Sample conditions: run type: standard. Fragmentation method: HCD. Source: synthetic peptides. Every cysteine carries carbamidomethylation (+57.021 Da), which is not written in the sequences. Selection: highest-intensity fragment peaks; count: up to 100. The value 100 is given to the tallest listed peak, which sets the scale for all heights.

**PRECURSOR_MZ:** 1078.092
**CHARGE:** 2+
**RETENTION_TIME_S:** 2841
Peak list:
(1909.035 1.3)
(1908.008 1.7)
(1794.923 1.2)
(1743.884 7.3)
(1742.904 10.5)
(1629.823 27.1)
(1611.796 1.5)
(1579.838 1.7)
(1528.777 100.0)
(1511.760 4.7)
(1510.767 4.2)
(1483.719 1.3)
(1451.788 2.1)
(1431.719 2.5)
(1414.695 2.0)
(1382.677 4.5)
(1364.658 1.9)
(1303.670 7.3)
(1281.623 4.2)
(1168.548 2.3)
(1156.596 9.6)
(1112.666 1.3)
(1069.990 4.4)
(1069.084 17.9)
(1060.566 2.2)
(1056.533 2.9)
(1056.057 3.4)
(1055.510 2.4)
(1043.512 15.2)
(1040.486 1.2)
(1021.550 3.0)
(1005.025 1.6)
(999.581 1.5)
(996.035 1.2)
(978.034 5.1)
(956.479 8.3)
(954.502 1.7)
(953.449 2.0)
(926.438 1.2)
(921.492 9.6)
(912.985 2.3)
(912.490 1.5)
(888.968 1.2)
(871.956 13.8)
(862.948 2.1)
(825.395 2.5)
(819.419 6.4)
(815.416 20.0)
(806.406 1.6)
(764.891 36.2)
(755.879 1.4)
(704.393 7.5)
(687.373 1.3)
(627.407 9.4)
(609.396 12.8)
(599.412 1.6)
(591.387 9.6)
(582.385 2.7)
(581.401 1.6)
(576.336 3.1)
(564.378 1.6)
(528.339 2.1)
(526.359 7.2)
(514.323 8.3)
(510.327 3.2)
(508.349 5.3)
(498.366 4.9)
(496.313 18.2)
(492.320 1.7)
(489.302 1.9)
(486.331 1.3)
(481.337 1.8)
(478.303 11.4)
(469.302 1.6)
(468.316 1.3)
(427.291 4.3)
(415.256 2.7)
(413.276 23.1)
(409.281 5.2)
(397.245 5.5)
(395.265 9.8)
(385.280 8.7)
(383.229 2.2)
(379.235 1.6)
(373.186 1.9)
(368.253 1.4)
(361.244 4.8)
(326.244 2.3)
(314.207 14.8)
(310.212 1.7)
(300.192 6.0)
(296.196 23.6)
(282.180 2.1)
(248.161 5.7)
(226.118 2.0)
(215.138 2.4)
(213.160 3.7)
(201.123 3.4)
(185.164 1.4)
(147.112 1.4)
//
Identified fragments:
mz,ion
147.112,y1 +K
248.161,y2 +T
361.244,y3 +L
489.302,y4 +Q
576.336,y5 +S
704.393,y6 +Q
819.419,y7 +D
956.479,y8 +H
1043.512,y9 +S
1156.596,y10 +L
1303.670,y11 +F
1431.719,y12 +Q
1528.777,y13 +P
764.891,y13^2
1629.823,y14 +T
815.416,y14^2
1742.904,y15 +L
871.956,y15^2
921.492,y16^2 +V
978.034,y17^2 +I
1021.550,y18^2 +S
201.123,b2 +LS
314.207,b3 +I
413.276,b4 +V
526.359,b5 +L
627.407,b6 +T
999.581,b9 +PQF
1112.666,b10 +L
1451.788,b13 +SHD
1579.838,b14 +Q
1794.923,b16 +SQ
1908.008,b17 +L
687.373,y6-17
1414.695,y12-17
1510.767,y13-18
1511.760,y13-17
755.879,y13-18^2
806.406,y14-18^2
862.948,y15-18^2
912.490,y16-18^2
912.985,y16-17^2
296.196,b3-18
395.265,b4-18
508.349,b5-18
609.396,b6-18
888.968,b16-18^2
996.035,b18-18^2
385.280,a4
498.366,a5
599.412,a6
1069.084,p-18^2
185.164,internal IV-28
213.160,internal IV
215.138,internal LT
226.118,internal PQ
282.180,internal SIV-18
300.192,internal SIV
326.244,internal IVL
373.186,internal PQF
427.291,internal IVLT
Plausible peptides:
1) LSIVLTPQFLSHDQSQLTK (near certain, 99%)
Modifications: none | Explained intensity: 79% | Measured neutral mass: 2154.169 Da | Stretches of unproven order: none